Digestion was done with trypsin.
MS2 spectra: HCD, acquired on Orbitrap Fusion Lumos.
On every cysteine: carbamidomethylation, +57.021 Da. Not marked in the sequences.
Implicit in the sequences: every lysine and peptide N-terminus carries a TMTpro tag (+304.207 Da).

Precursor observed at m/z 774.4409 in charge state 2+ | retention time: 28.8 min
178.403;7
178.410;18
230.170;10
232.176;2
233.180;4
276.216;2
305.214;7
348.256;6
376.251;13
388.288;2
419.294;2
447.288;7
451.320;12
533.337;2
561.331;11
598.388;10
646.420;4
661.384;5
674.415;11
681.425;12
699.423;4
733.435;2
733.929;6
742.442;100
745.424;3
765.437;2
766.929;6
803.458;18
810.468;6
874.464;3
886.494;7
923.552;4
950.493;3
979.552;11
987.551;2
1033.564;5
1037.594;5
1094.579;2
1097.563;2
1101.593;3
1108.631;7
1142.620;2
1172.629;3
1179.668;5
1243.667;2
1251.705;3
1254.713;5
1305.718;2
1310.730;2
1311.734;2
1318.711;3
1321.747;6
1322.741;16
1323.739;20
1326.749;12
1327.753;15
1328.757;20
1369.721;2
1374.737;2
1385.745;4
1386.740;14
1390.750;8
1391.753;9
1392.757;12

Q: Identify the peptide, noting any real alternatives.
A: AANLEM[+15.9949]FK [confident]

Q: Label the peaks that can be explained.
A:
prec-CH4SO^2+ 742.442
b(5) 803.458
b(1) 376.251
y(1) 451.320
y(3)-CH4SO 681.425
b(4) 674.415
b(3) 561.331
y(2) 598.388
intact tag 305.214
b(6)-CH4SO 886.494
b(2) 447.288
y(7)-CH4SO 1108.631
y(4)-CH4SO 810.468
a(1) 348.256
b(7)-CH4SO 1033.564
y(6)-CH4SO 1037.594
y(5)-CH4SO 923.552
a(4) 646.420
y(3) 745.424
b(6) 950.493
y(4) 874.464
y(7) 1172.629
y(6) 1101.593
prec-H2O^2+ 765.437
b(7) 1097.563
a(3) 533.337
y(5) 987.551
a(2) 419.294

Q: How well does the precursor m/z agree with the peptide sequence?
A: That is an error of -0.1 ppm, since the calculated m/z is 774.4410.

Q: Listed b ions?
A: b1, b2, b3, b4, b5, b6 and b7.